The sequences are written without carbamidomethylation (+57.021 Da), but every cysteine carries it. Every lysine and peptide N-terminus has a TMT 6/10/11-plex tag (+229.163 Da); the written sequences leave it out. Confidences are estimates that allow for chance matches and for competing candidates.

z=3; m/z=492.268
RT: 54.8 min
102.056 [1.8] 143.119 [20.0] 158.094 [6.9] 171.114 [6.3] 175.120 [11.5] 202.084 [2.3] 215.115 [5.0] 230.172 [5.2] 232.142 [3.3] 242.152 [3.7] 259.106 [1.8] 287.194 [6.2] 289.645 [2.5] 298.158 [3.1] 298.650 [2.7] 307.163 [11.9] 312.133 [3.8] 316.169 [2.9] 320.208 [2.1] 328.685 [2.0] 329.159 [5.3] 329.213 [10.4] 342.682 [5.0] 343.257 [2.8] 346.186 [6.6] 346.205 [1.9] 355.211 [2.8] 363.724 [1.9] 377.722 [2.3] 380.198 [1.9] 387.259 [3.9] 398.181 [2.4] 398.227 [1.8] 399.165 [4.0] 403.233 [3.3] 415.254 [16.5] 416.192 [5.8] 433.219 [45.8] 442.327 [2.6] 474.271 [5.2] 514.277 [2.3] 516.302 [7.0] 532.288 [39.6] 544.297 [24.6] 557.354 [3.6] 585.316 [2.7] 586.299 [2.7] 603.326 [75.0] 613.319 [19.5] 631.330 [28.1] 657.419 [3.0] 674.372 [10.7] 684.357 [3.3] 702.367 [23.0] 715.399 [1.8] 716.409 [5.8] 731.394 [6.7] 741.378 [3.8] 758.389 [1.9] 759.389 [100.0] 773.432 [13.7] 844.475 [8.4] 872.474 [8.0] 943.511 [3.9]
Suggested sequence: GQESAGIAVSNGR, 0.99
Molecular formula: C57[13C]4H104N19[15N]O22 | Intensity explained: 86% | Bond coverage: 12 of 12 | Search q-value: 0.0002 | Source protein: Amidophosphoribosyltransferase (purF, B8FP02) | Species: Desulfitobacterium hafniense | Neutral mass: 1473.782 Da | Order taken from the database: none
Peak annotations:
- imm E, 102.056
- int GI-CO, 143.119
- y1-NH3+, 158.094
- int GI, 171.114
- y1+, 175.120
- int SN, 202.084
- y2-NH3+, 215.115
- cleaved tag, 230.172
- y2+, 232.142
- int AGI, 242.152
- int SNG, 259.106
- b1+, 287.194
- y3-NH3+, 329.159
- y3+, 346.186
- a2+, 387.259
- b2-NH3+, 398.227
- b2+, 415.254
- y4-NH3+, 416.192
- y4+, 433.219
- y5-H2O+, 514.277
- a3+, 516.302
- y5+, 532.288
- b3+, 544.297
- y6-H2O+, 585.316
- y6-NH3+, 586.299
- y6+, 603.326
- b4-H2O+, 613.319
- b4+, 631.330
- a5+, 674.372
- b5-H2O+, 684.357
- b5+, 702.367
- y7+, 716.409
- a6+, 731.394
- b6-H2O+, 741.378
- b6+, 759.389
- y8+, 773.432
- y9+, 844.475
- b7+, 872.474
- b8+, 943.511

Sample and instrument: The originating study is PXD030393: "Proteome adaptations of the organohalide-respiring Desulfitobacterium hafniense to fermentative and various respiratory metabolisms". This sample is of Desulfitobacterium hafniense DCB-2 origin. The sample: strain: DCB-2; material: cells; extract: OFF-Gel peptide fraction; fraction: 07. Proteins were subjected to digestion with trypsin. Instrument: Orbitrap Fusion Lumos (fragmentation by HCD).